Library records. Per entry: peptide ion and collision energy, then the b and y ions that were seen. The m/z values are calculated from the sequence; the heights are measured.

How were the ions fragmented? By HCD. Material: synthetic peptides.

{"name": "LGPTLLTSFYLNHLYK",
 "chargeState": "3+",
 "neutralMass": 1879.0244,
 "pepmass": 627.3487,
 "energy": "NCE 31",
 "mz": [147.113,171.113,268.166,310.176,369.213,423.260,475.758,482.297,549.293,560.319,592.809,643.332,674.362,699.874,756.417,787.446,806.940,855.467,867.467,883.977,950.509,1097.578,1184.610,1285.658,1398.742],
 "h": [98.0,100.0,31.0,59.0,30.0,23.0,27.0,29.0,17.0,31.0,43.0,72.0,71.0,73.0,68.0,75.0,37.0,49.0,20.0,53.0,66.0,33.0,74.0,79.0,16.0],
 "label": ["y_1","b_2","b_3","y_2","b_4","y_3","y_7²⁺","b_5","y_8²⁺","y_4","y_9²⁺","y_10²⁺","y_5","y_11²⁺","y_12²⁺","y_6","y_13²⁺","y_14²⁺","b_15²⁺","y_15²⁺","y_7","y_8","y_9","y_10","y_11"]}

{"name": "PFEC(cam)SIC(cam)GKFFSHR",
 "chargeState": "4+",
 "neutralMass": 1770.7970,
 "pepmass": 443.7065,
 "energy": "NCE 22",
 "mz": [175.119,245.128,312.178,346.836,347.177,374.171,384.531,399.210,411.224,439.735,466.885,509.899,519.751,534.202,546.278,558.922,576.293,613.770,619.809,621.234,693.347,699.824],
 "h": [3.0,2.0,2.0,8.0,5.0,4.0,3.0,5.0,2.0,14.0,1.0,2.0,100.0,4.0,3.0,4.0,9.0,2.0,4.0,16.0,4.0,3.0],
 "label": ["y_1","b_2","y_2","y_8³⁺","y_5²⁺","b_3","y_9³⁺","y_3","y_6²⁺","y_7²⁺","y_11³⁺","y_12³⁺","y_8²⁺","b_4","y_4","y_13³⁺","y_9²⁺","b_10²⁺","y_10²⁺","b_5","y_5","y_11²⁺"]}

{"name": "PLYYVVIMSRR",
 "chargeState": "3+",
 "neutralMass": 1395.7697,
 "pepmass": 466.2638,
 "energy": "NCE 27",
 "mz": [175.119,211.144,374.207,381.226,430.760,512.292,549.293,593.824,650.366,662.377],
 "h": [3.0,11.0,2.0,2.0,5.0,17.0,2.0,100.0,49.0,1.0],
 "label": ["y_1","b_2","b_3","y_6²⁺","y_7²⁺","y_8²⁺","y_4","y_9²⁺","y_10²⁺","y_5"]}

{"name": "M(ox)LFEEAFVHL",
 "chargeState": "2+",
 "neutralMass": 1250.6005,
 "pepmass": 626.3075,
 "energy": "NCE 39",
 "mz": [132.102,261.127,269.161,368.229,408.195,515.298,586.335,715.377,844.420,983.454,991.488],
 "h": [3.0,24.0,100.0,16.0,16.0,8.0,7.0,6.0,6.0,2.0,11.0],
 "label": ["y_1","b_2","y_2","y_3","b_3","y_4","y_5","y_6","y_7","b_8","y_8"]}

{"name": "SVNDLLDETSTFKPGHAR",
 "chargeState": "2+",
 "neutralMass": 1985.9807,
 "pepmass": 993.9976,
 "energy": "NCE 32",
 "mz": [175.119,187.108,246.156,301.151,383.215,416.178,440.236,529.262,537.289,551.294,615.815,642.346,665.384,673.328,729.870,757.373,786.412,812.453,843.926,886.415,900.947,913.500,950.482,987.463,1000.532,1101.580,1230.623,1345.650,1458.734,1571.818,1686.845,1800.887],
 "h": [8.0,15.0,6.0,5.0,4.0,37.0,4.0,13.0,100.0,2.0,5.0,4.0,23.0,6.0,12.0,4.0,16.0,15.0,8.0,3.0,16.0,16.0,2.0,3.0,29.0,36.0,29.0,61.0,39.0,6.0,4.0,3.0],
 "label": ["y_1","b_2","y_2","b_3","y_3","b_4","y_4","b_5","y_5","y_10²⁺","y_11²⁺","b_6","y_6","y_12²⁺","y_13²⁺","b_7","y_14²⁺","y_7","y_15²⁺","b_8","y_16²⁺","y_8","y_17²⁺","b_9","y_9","y_10","y_11","y_12","y_13","y_14","y_15","y_16"]}

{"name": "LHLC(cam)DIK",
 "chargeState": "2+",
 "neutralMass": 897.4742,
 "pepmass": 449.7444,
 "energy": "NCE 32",
 "mz": [147.113,251.150,260.197,364.234,375.224,393.202,524.265,535.254,639.292,648.339,752.376,785.397],
 "h": [44.0,100.0,77.0,22.0,7.0,47.0,3.0,18.0,37.0,57.0,2.0,9.0],
 "label": ["y_1","b_2","y_2","b_3","y_3","y_6²⁺","b_4","y_4","b_5","y_5","b_6","y_6"]}

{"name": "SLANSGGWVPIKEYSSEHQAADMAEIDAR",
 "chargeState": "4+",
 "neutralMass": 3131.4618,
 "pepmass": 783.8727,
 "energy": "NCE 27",
 "mz": [175.119,201.123,246.156,272.160,361.183,386.203,473.235,474.267,587.278,603.310,664.307,674.347,728.828,754.355,773.358,787.378,805.387,815.860,849.404,868.411,872.426,887.419,897.392,903.439,916.429,920.414,954.443,961.913,978.122,991.451,1025.960,1062.488,1071.516,1131.029,1180.563,1190.547],
 "h": [4.6,78.5,35.4,21.5,6.2,6.2,6.2,7.7,1.5,10.8,10.8,9.2,3.1,30.8,3.1,9.2,9.2,3.1,6.2,9.2,6.2,43.1,6.2,3.1,44.6,9.2,56.9,4.6,100.0,10.8,7.7,21.5,3.1,46.1,6.2,4.6],
 "label": ["y_1","b_2","y_2","b_3","y_3","b_4","b_5","y_4","b_7","y_5","y_12²⁺","y_6","y_13²⁺","y_20³⁺","b_8","y_21³⁺","y_7","y_15²⁺","y_22³⁺","y_23³⁺","b_9","y_24³⁺","y_16²⁺","b_17²⁺","y_25³⁺","y_8","y_26³⁺","y_17²⁺","y_27³⁺","y_9","y_18²⁺","y_10","b_20²⁺","y_20²⁺","y_21²⁺","y_11"]}